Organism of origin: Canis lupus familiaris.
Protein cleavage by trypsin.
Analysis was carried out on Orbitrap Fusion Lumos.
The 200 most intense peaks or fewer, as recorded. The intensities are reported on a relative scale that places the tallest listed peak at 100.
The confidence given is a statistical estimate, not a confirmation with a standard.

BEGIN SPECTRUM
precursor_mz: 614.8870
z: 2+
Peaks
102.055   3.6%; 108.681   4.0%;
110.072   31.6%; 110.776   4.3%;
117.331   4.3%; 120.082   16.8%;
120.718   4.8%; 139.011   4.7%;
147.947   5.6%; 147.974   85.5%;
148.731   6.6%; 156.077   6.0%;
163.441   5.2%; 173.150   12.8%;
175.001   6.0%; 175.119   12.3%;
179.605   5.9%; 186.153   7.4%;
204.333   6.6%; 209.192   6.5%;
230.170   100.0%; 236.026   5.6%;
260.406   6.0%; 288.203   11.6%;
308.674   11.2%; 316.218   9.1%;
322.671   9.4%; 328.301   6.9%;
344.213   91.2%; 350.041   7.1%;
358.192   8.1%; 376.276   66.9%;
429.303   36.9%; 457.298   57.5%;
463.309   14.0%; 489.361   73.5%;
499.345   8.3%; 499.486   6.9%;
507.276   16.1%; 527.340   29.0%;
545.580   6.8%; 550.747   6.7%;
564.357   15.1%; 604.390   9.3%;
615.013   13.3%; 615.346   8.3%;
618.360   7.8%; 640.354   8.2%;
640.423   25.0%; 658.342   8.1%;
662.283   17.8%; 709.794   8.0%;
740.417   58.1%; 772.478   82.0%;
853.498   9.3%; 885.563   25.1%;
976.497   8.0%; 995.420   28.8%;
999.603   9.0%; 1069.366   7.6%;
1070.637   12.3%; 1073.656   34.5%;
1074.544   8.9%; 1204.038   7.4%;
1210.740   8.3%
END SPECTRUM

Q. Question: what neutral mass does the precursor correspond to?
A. Multiplying (m/z − 1.00728) by 2 gives a neutral mass of 1227.759 Da.

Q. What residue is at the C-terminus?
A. Lysine, K.

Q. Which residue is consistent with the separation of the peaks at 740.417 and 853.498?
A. Observed 113.081, residue mass 113.084, matched to leucine or isoleucine (L/I).

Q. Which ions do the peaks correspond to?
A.
y1: 376.276
y2: 489.361
y3: 604.390
y5: 772.478
y6: 885.563
b1: 344.213
b2: 457.298
b5: 740.417
b6: 853.498
a1: 316.218
a2: 429.303
tag ion: 230.170

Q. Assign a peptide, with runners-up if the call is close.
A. {"[+229.1629]-NLPADIK[+229.1629]": 0.95}

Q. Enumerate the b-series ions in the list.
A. b1, b2, b5 and b6.